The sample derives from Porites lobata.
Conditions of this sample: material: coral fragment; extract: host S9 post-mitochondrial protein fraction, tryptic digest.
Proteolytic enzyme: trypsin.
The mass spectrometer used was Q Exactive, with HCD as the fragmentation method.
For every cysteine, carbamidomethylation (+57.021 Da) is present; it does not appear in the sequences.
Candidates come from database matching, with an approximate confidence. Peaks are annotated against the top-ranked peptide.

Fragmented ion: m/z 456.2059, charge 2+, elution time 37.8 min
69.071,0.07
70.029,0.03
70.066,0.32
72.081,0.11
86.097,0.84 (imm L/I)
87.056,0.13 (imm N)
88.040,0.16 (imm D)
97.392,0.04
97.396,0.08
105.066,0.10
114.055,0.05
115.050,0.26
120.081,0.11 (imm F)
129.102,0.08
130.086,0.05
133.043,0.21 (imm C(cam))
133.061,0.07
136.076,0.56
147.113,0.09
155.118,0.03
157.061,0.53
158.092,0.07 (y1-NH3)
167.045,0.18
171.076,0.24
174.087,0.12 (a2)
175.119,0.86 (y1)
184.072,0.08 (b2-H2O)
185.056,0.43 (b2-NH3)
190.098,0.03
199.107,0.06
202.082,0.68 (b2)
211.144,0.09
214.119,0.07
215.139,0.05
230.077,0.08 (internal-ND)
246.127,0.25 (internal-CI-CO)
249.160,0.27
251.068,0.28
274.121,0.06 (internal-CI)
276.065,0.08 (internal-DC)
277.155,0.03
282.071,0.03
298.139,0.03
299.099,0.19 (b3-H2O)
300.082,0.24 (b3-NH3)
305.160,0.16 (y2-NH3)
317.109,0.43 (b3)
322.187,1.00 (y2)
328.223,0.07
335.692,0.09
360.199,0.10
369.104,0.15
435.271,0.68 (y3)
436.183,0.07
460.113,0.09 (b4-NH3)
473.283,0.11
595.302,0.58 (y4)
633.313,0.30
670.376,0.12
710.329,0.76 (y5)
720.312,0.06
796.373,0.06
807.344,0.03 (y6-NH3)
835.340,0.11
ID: SNDCIFR
Assignment confidence: confident
Not ruled out: none found
Modified residues: only the fixed ones
Share of listed intensity explained: 62%
Protein match: Uncharacterized protein (PLOB_00023468, A0ABN8NSU5)
Protein positions: 63-69
Species: Porites lobata
Stretches of unproven order: S1-N2